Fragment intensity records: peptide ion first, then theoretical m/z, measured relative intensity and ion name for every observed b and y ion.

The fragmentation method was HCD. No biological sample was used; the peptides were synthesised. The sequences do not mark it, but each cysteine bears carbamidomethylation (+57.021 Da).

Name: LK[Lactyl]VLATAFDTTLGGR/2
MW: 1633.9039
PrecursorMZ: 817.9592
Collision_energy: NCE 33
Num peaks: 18
175.119 12 y1
232.140 4 y2
289.162 7 y3
314.207 100 b2
385.245 7 b7++
402.246 4 y4
413.276 56 b3
503.294 4 y5
526.360 4 b4
597.397 2 b5
604.341 35 y6
719.368 10 y7
866.437 27 y8
937.474 34 y9
1038.521 69 y10
1109.559 71 y11
1222.643 83 y12
1321.711 78 y13

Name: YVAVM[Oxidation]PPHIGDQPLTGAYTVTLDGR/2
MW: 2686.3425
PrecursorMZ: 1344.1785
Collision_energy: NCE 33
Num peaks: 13
175.119 27 y1
232.140 80 y2
263.139 31 b2
334.176 32 b3
433.245 16 b4
561.299 11 y5
957.489 46 y18++
1052.537 20 y10
1054.542 100 y20++
1153.585 14 y11
1363.722 55 y13
1491.780 47 y14
1663.829 60 y16

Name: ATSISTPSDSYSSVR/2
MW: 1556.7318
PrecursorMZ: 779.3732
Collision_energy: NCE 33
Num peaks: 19
173.092 5 b2
175.119 17 y1
260.124 7 b3
274.187 5 y2
361.219 2 y3
373.208 2 b4
407.190 1 y7++
448.251 2 y4
460.240 2 b5
499.233 10 y9++
611.315 2 y5
698.347 19 y6
813.374 4 y7
900.406 8 y8
997.458 100 y9
1098.506 19 y10
1185.538 57 y11
1298.622 4 y12
1385.654 3 y13

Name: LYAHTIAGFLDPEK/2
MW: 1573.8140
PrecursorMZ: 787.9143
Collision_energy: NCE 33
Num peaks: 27
147.113 22 y1
276.155 11 y2
277.155 11 b2
348.192 5 b3
373.208 100 y3
485.251 11 b4
488.235 14 y4
586.298 19 b5
601.319 6 y5
614.322 10 y11++
649.841 4 y12++
650.340 3 b12++
699.382 9 b6
731.372 3 y13++
748.388 2 y6
770.420 8 b7
805.409 14 y7
827.441 6 b8
876.446 25 y8
974.509 8 b9
989.530 23 y9
1087.594 3 b10
1090.578 35 y10
1202.620 16 b11
1227.637 8 y11
1298.674 6 y12
1299.673 6 b12

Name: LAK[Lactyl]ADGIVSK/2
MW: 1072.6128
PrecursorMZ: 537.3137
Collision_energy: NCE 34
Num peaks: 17
147.113 15 y1
185.128 23 b2
234.145 41 y2
333.213 31 y3
385.245 36 b3
445.253 30 y8++
446.297 3 y4
456.282 2 b4
480.772 11 y9++
503.319 29 y5
571.309 2 b5
618.346 35 y6
628.330 6 b6
689.383 100 y7
741.414 3 b7
889.499 57 y8
960.536 32 y9

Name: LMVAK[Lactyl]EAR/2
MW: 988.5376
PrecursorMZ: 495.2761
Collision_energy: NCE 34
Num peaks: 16
175.119 11 y1
245.132 27 b2
246.156 12 y2
288.161 2 y4++
323.680 3 y5++
344.200 3 b3
373.214 2 y6++
375.199 7 y3
415.237 1 b4
438.734 1 y7++
575.315 20 y4
615.353 1 b5
646.352 63 y5
744.396 2 b6
745.420 100 y6
876.461 24 y7

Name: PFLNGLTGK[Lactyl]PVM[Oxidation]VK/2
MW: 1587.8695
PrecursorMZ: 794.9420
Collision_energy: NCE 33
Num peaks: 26
147.113 7 y1
245.128 100 b2
246.181 7 y2
358.213 27 b3
393.217 21 y3
472.255 14 b4
474.265 1 y8++
492.285 3 y4
500.777 1 b9++
529.277 7 b5
549.303 1 b10++
559.318 1 y10++
589.338 86 y5
642.361 6 b6
743.409 3 b7
789.454 8 y6
800.430 4 b8
846.475 28 y7
947.523 50 y8
1000.546 11 b9
1060.607 10 y9
1117.629 24 y10
1196.667 3 b11
1231.672 27 y11
1344.755 18 y12
1491.824 4 y13

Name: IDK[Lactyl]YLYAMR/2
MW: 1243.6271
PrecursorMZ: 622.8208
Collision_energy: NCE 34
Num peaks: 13
175.119 24 y1
229.118 14 b2
306.159 6 y2
377.197 19 y3
429.234 34 b3
508.765 3 y7++
540.260 58 y4
592.298 4 b4
653.344 75 y5
705.382 2 b5
816.407 100 y6
1016.523 46 y7
1131.550 62 y8